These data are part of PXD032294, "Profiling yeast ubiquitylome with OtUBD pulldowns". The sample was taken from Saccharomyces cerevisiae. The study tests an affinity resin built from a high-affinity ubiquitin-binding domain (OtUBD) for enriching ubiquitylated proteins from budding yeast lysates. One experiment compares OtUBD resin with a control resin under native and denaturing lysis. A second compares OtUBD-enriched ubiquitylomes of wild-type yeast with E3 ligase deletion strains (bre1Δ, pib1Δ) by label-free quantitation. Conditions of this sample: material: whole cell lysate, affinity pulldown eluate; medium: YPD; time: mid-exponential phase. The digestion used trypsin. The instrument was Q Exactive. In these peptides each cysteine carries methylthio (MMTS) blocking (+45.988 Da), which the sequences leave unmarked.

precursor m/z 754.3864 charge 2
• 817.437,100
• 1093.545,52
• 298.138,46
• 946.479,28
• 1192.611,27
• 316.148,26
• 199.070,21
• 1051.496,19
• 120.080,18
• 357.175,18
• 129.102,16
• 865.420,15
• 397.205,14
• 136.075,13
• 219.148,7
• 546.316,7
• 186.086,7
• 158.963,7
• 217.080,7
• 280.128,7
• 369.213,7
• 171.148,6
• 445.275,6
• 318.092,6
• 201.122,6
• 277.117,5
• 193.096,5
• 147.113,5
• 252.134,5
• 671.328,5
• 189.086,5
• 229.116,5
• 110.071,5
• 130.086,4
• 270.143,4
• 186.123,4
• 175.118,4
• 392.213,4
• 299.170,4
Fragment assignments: y9 at 817.44 | y11 at 1093.55 | b3-H2O at 298.14 | y10 at 946.48 | y12 at 1192.61 | b3 at 316.15 | b2-H2O at 199.07 | imm. F at 120.08 | y1-H2O at 129.10 | b4-H2O at 397.21 | y6 at 546.32 | int AGG at 186.09 | b2 at 217.08 | y5 at 445.28 | int FE at 277.12 | y1 at 147.11 | a2 at 189.09 | y1-NH3 at 130.09 | int AGGI at 299.17
Likeliest peptide: ESVVFEPSSTAGGIK
Confidence in the match: confident, 99%
Modifications: none
Monoisotopic mass: 1506.7566 Da
Error: +1.1 ppm
Matched intensity: 73%
Bond coverage: 8 of 14
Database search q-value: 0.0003
Protein match: Protein HPH1 (FRT1, Q99332)
Residues: 259-273
Residues the ladder does not order: E1-S2, P7-S9, A11-I14